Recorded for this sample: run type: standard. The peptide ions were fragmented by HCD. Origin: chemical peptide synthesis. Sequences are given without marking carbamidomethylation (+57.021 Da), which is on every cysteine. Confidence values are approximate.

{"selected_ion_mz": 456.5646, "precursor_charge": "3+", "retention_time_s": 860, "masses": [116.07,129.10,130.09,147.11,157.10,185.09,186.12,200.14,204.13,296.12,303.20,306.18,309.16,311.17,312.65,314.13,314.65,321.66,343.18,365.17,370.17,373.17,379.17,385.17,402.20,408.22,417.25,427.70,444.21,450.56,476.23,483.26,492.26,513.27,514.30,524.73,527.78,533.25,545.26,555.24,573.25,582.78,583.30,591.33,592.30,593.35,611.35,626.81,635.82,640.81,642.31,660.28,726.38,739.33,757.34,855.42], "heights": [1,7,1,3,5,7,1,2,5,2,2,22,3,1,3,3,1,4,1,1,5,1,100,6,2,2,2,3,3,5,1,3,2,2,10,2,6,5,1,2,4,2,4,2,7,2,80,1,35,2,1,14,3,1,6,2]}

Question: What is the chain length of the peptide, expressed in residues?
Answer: 13 residues long.

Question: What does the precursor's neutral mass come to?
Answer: That works out to 1366.672 Da: (m/z − 1.00728) × 3.

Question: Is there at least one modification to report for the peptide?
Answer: Modifications to report: none.

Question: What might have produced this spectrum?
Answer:
#1 PSEAKEDPPNVGK (near certain)

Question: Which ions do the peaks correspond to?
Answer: 147.11 is y1, 204.13 is y2, 303.20 is y3, 417.25 is y4, 514.30 is y5, 611.35 is y6, 306.18 is y6^2, 726.38 is y7, 855.42 is y8, 492.26 is y9^2, 527.78 is y10^2, 592.30 is y11^2, 635.82 is y12^2, 185.09 is b2, 314.13 is b3, 385.17 is b4, 513.27 is b5, 642.31 is b6, 321.66 is b6^2, 757.34 is b7, 379.17 is b7^2, 427.70 is b8^2, 476.23 is b9^2, 533.25 is b10^2, 582.78 is b11^2, 129.10 is y1-H2O, 130.09 is y1-NH3, 186.12 is y2-H2O, 483.26 is y9-H2O^2, 583.30 is y11-H2O^2, 626.81 is y12-H2O^2, 296.12 is b3-H2O, 312.65 is b6-H2O^2, 739.33 is b7-H2O, 370.17 is b7-H2O^2, 524.73 is b10-NH3^2, 157.10 is a2, 450.56 is prec-H2O^3, 200.14 is int(AK), 309.16 is int(PPN), 311.17 is int(PNV), 373.17 is int(KED), 408.22 is int(PPNV), 444.21 is int(AKED)

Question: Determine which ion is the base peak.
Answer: Assignment for m/z 379.17: b7^2, i.e. the first 7 residues (PSEAKED), charge 2+.